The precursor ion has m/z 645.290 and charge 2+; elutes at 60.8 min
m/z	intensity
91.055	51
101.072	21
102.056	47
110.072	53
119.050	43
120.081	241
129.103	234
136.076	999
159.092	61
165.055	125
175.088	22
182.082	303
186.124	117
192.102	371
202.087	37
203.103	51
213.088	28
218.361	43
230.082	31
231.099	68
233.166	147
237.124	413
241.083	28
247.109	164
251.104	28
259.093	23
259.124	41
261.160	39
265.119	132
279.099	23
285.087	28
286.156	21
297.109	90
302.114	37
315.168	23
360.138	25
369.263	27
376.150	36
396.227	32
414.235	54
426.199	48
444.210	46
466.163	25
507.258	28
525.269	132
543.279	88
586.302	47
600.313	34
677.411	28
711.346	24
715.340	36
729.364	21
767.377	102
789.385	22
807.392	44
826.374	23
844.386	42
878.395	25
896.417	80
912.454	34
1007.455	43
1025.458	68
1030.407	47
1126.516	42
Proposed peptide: YTEEGKVWDY
Estimated probability: 0.99
Modified residues: none; Share of listed intensity explained: 58%; Cleavages seen: 7 of 9; Source protein: Netrin-G1 (NTNG1, Q9Y2I2); Precursor neutral mass: 1288.565 Da; Order taken from the database: G5-V7
Labelled peaks: 182.082 is y1 +Y; 297.109 is y2 +D; 767.377 is y6; 896.417 is y7 +E; 1025.458 is y8 +E; 1126.516 is y9 +T; 265.119 is b2 +YT; 807.392 is b7; 279.099 is y2-H2O; 1007.455 is y8-H2O; 247.109 is b2-H2O; 376.150 is b3-H2O; 789.385 is b7-H2O; 237.124 is a2; 186.124 is internal GK; 203.103 is internal TE-CO; 213.088 is internal TE-H2O; 231.099 is internal TE; 241.083 is internal EE-H2O; 259.093 is internal EE; 286.156 is internal VW; 302.114 is internal WD; 315.168 is internal EGK; 414.235 is internal EGKV; 444.210 is internal EEGK; 102.056 is Imm-E; 136.076 is Imm-Y; 159.092 is Imm-W

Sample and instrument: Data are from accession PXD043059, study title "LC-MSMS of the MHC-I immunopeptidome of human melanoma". The sample was taken from Homo sapiens. Experimental condition: extract: MHC class I immunoprecipitated peptides. The experiment did not involve protease digestion of the sample. Recorded on orbitrap.